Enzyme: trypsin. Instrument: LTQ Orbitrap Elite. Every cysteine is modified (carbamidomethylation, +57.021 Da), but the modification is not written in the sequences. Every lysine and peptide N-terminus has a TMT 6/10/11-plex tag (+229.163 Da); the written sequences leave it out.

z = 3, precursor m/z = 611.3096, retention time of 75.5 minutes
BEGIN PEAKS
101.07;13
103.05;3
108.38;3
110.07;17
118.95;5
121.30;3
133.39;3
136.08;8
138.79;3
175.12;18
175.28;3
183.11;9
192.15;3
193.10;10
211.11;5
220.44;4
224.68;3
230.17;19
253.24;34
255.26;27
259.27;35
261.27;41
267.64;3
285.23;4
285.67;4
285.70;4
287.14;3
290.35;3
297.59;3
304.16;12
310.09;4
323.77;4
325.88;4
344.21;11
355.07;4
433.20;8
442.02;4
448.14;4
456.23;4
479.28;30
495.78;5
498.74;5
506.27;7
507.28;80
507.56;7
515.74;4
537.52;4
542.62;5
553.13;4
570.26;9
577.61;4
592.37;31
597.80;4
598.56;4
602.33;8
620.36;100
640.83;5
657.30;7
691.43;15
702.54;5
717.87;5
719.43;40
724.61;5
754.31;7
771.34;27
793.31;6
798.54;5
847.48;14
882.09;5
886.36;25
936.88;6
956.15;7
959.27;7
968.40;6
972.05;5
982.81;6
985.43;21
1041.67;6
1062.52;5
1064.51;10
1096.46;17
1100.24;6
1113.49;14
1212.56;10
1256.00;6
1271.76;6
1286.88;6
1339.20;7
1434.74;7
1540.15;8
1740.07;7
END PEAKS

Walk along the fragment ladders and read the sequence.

The 3+ precursor ion, m/z 611.3096, has neutral mass 1830.907 Da.

The y ladder begins at 19.018 (water plus a proton) and is read from the C-terminus:
y1 175.12: +156.10 = R
y2 304.16: +129.04 = E
y3 433.20: +129.04 = E
y4 570.26: +137.06 = H
y5 657.30: +87.04 = S
y6 771.34: +114.04 = N
y7 886.36: +115.02 = D
y8 985.43: +99.07 = V
y9 1113.49: +128.06 = Q
y10 1212.56: +99.07 = V
MH+ minus the last y ion: 619.35 = a stretch that the mass alone does not identify

For the b series, read from the N-terminus and start from a proton (1.007):
b(n) 344.21: +343.20 = tentatively N, or G + G, after taking off the terminal +229.16
b(n) 507.28: +163.07 = Y
b(n) 620.36: +113.08 = L/I
b(n) 719.43: +99.07 = V
b(n) 847.48: +128.05 = Q

Combined: [343.20]YLVQVDNSHEER. These steps give only the mass of each gap. Leu and Ile weigh the same, so both are written L.

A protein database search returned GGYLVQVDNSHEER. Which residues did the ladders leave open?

- [TMT6plex]-GG: calculated 343.206, observed 343.20
Calculated mass 1830.906 Da; observed 1830.907 Da.

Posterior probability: 99%
Peak identities: 175.12 (y1), 304.16 (y2), 433.20 (y3), 570.26 (y4), 657.30 (y5), 771.34 (y6), 886.36 (y7), 985.43 (y8), 1113.49 (y9), 1212.56 (y10), 344.21 (b2), 507.28 (b3), 620.36 (b4), 719.43 (b5), 847.48 (b6), 287.14 (y2-17), 754.31 (y6-17), 968.40 (y8-17), 1096.46 (y9-17), 479.28 (a3), 592.37 (a4), 691.43 (a5), 101.07 (Imm-Q), 110.07 (Imm-H), 136.08 (Imm-Y), 230.17 (tag ion)